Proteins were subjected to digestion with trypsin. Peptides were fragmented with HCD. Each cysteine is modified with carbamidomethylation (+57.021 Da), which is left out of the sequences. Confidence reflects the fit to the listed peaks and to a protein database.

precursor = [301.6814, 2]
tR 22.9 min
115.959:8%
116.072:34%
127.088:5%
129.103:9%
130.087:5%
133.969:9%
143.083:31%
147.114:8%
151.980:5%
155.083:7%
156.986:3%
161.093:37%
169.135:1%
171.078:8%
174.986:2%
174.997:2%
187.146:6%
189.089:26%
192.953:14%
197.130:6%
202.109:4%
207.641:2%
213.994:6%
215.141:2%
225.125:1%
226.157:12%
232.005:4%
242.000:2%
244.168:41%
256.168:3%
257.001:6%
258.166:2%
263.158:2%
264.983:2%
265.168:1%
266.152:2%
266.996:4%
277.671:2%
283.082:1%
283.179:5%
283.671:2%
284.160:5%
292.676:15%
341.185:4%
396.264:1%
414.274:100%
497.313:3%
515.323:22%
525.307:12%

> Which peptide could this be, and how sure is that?
  STLGPK [highly likely, 85%]
  another sequence or form [less likely, 15%]

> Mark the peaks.
- GP-CO internal, 127.088
- y1-H2O, 129.103
- y1-NH3, 130.087
- y1, 147.114
- GP internal, 155.083
- a2, 161.093
- b2-H2O, 171.078
- TL-CO internal, 187.146
- b2, 189.089
- TL-H2O internal, 197.130
- y4++, 207.641
- TL internal, 215.141
- y2-H2O, 226.157
- y2, 244.168
- y5++, 258.166
- y3-H2O, 283.179
- b3-H2O, 284.160
- prec-H2O++, 292.676
- b4-H2O, 341.185
- y4-H2O, 396.264
- y4, 414.274
- y5-H2O, 497.313
- y5, 515.323

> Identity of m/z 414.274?
The peak at m/z 414.274 is y4: the last 4 residues (LGPK), charge 1+.

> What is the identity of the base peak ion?
Peak m/z 414.274 -> y4: the last 4 residues (LGPK), charge 1+.